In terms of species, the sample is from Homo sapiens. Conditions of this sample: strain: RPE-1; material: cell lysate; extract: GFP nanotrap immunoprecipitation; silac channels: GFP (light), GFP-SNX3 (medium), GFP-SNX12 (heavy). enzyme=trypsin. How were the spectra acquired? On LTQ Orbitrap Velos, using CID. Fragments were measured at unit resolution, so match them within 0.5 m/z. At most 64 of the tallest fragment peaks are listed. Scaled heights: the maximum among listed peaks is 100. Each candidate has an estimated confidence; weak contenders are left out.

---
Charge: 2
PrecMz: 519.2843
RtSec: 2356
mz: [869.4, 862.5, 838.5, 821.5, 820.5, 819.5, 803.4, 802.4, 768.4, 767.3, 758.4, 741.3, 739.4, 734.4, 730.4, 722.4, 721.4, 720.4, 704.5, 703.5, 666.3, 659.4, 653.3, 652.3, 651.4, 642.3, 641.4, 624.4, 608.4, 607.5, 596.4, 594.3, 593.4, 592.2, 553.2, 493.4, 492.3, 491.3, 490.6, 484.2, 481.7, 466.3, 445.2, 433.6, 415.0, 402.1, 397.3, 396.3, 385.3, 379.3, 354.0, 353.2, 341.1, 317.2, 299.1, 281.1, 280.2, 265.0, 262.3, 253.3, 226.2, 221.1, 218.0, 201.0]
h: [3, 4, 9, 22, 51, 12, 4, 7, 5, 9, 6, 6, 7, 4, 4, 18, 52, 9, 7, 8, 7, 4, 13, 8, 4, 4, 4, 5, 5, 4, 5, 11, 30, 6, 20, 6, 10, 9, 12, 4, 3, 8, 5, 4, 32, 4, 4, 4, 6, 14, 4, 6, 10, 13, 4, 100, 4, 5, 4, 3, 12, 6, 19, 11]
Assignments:
201.0 → b2-NH3
218.0 → b2
280.2 → y2
299.1 → b3-H2O
317.2 → b3
379.3 → y3
445.2 → b4
492.3 → y4
593.4 → y5
594.3 → y5 M+1
641.4 → b6-H2O
659.4 → b6
721.4 → y6
722.4 → y6 M+1
741.3 → b7-NH3
758.4 → b7
802.4 → y7-H2O
820.5 → y7
821.5 → y7 M+1
869.4 → b8-H2O
Peptide: GC(cam)VQTLVEK(+4) (99%)
Elemental formula: C43H72[2H]4N12O15S
Error: +1.5 ppm
Matched intensity: 42%
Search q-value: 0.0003
Organism: Homo sapiens